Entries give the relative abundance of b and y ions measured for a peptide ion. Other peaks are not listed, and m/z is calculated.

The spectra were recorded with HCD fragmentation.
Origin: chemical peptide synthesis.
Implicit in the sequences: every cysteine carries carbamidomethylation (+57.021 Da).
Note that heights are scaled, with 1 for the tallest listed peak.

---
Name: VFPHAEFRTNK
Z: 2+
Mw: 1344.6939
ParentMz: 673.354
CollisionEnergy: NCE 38
mzs: [147.113,247.144,261.156,362.203,492.756,501.759,550.286,665.373,794.416,865.453,1002.512,1099.564]
intensities: [0.06,0.09,0.02,0.03,0.11,0.79,0.28,0.27,0.25,1.00,0.27,0.28]
assignment: ["y1","b2","y2","y3","b8++","y8++","y9++","y5","y6","y7","y8","y9"]

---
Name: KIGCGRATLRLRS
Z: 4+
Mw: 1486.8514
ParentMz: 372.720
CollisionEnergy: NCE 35
mzs: [106.050,343.881,373.238,375.235,397.224,408.756,416.231,453.926,623.844]
intensities: [0.02,0.01,0.02,0.02,0.02,0.04,0.59,1.00,0.02]
assignment: ["y1","y9+++","y6++","y3","y10+++","y7++","y11+++","y12+++","y11++"]

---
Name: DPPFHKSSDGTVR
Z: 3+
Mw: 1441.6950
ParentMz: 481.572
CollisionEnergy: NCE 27
mzs: [175.119,213.087,425.225,432.257,448.717,493.754,547.283,567.289,615.815,634.315,664.341,721.348,722.362,849.442]
intensities: [0.05,0.11,0.05,0.10,0.05,0.22,0.05,0.13,1.00,0.06,0.05,0.13,0.03,0.06]
assignment: ["y1","b2","y8++","y4","b8++","y9++","y5","y10++","y11++","y6","y12++","y7","b6","y8"]

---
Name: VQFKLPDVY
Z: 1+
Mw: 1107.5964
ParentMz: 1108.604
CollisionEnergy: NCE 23
mzs: [228.134,375.203,493.229,503.298,606.313,616.382,713.434,734.408,828.461,881.477,927.530]
intensities: [0.03,0.06,0.03,0.19,0.09,1.00,0.03,0.06,0.08,0.07,0.49]
assignment: ["b2","b3","y4","b4","y5","b5","b6","y6","b7","y7","b8"]

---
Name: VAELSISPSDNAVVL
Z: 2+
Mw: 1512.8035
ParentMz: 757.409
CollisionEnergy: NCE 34
mzs: [132.102,171.113,231.170,300.155,413.239,500.271,613.356,700.388,814.430,999.499,1113.542,1184.579,1283.648]
intensities: [0.21,0.57,1.00,0.71,0.23,0.19,0.14,0.29,0.08,0.08,0.11,0.31,0.03]
assignment: ["y1","b2","y2","b3","b4","b5","b6","b7","y8","b10","b11","b12","b13"]

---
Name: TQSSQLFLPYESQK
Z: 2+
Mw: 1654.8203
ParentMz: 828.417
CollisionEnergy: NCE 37
mzs: [147.113,230.114,275.171,317.146,362.203,404.178,491.246,532.236,645.320,654.309,751.362,864.446,1011.515,1124.599,1339.689,1426.721]
intensities: [0.07,0.50,0.06,0.11,0.30,0.02,0.20,0.02,0.02,0.08,1.00,0.19,0.11,0.06,0.01,0.02]
assignment: ["y1","b2","y2","b3","y3","b4","y4","b5","b6","y5","y6","y7","y8","y9","y11","y12"]

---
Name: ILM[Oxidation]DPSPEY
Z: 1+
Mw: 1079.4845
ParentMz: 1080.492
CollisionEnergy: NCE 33
mzs: [227.175,311.124,374.211,408.177,489.238,495.209,586.291,592.261,673.323,707.288,854.324,899.418]
intensities: [0.14,0.03,0.11,1.00,0.25,0.18,0.03,0.40,0.10,0.09,0.03,0.04]
assignment: ["b2","y2","b3","y3","b4","y4","b5","y5","b6","y6","y7","b8"]

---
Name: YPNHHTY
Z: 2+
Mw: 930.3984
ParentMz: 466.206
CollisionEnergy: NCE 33
mzs: [182.081,283.129,375.670,384.675,420.188,557.247,649.284,671.290,750.332,768.342]
intensities: [0.29,0.25,0.79,1.00,0.25,0.15,0.17,0.33,0.18,0.36]
assignment: ["y1","y2","b6++","y6++","y3","y4","b5","y5","b6","y6"]

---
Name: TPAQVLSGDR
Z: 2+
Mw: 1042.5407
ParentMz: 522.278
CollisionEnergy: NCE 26
mzs: [175.119,199.108,270.145,290.146,347.167,387.709,398.203,423.227,434.199,471.754,497.272,547.283,610.356,646.352,697.388,774.410,845.448,869.436,942.500]
intensities: [0.11,0.26,0.19,0.01,0.09,0.03,0.26,0.09,0.31,1.00,0.19,0.62,0.06,0.60,0.02,0.38,0.50,0.04,0.04]
assignment: ["y1","b2","b3","y2","y3","y7++","b4","y8++","y4","y9++","b5","y5","b6","y6","b7","y7","y8","b9","y9"]

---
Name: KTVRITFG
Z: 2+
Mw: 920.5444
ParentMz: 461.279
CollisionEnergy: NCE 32
mzs: [223.108,324.155,350.229,423.763,485.319,593.341,598.404,692.409,699.451,793.457]
intensities: [0.12,0.01,0.03,0.03,0.03,0.06,0.03,0.38,0.07,1.00]
assignment: ["y2","y3","b6++","b7++","b4","y5","b5","y6","b6","y7"]

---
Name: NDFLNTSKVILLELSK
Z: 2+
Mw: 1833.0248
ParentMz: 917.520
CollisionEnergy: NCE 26
mzs: [147.113,230.077,234.145,347.229,377.146,476.271,490.230,589.356,623.346,672.909,679.888,702.440,705.320,729.451,744.409,800.951,802.985,815.524,860.498,914.592,1019.516,1042.687,1129.719,1132.600,1230.767,1245.684,1344.810,1358.768,1457.894,1487.810]
intensities: [0.10,0.23,0.41,0.38,0.71,0.30,0.25,0.22,0.23,0.22,0.22,0.24,0.10,0.30,0.20,0.10,1.00,0.12,0.15,0.22,0.19,0.13,0.32,0.25,0.38,0.23,0.56,0.12,0.31,0.18]
assignment: ["y1","b2","y2","y3","b3","y4","b4","y5","b11++","y12++","b12++","y6","b6","y13++","b13++","b14++","y14++","y7","y15++","y8","b9","y9","y10","b10","y11","b11","y12","b12","y13","b13"]

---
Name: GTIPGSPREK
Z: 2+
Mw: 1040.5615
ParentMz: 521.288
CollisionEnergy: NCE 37
mzs: [159.076,308.674,385.711,442.253,529.309,616.341,673.363,770.416,883.500]
intensities: [0.04,0.01,0.65,0.01,0.10,0.08,0.33,1.00,0.01]
assignment: ["b2","y5++","y7++","y8++","y4","y5","y6","y7","y8"]

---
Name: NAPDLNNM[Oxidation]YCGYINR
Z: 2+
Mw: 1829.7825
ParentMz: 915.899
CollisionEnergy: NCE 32
mzs: [175.119,186.087,283.140,289.162,398.167,402.246,511.251,565.309,603.755,622.331,625.294,660.777,717.319,774.832,782.361,823.359,858.877,945.425,1092.460,1206.503,1320.546,1433.630,1548.657,1645.710]
intensities: [0.22,0.31,0.13,0.58,0.05,0.50,0.10,0.17,0.02,0.76,0.04,0.04,0.09,0.02,0.93,1.00,0.10,0.98,0.34,0.41,0.54,0.19,0.14,0.17]
assignment: ["y1","b2","b3","y2","b4","y3","b5","y4","y9++","y5","b6","y10++","y11++","y12++","y6","y13++","y14++","y7","y8","y9","y10","y11","y12","y13"]

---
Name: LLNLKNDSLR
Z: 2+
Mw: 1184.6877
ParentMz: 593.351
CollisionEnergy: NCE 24
mzs: [175.119,227.175,341.218,366.704,375.235,423.246,454.302,480.267,490.262,536.809,582.397,604.305,696.440,732.400,811.467,845.484,959.527,1011.583]
intensities: [0.09,0.21,0.42,0.03,0.28,0.02,0.16,1.00,0.06,0.39,0.02,0.50,0.03,0.52,0.19,0.20,0.40,0.03]
assignment: ["y1","b2","b3","y6++","y3","y7++","b4","y8++","y4","y9++","b5","y5","b6","y6","b7","y7","y8","b9"]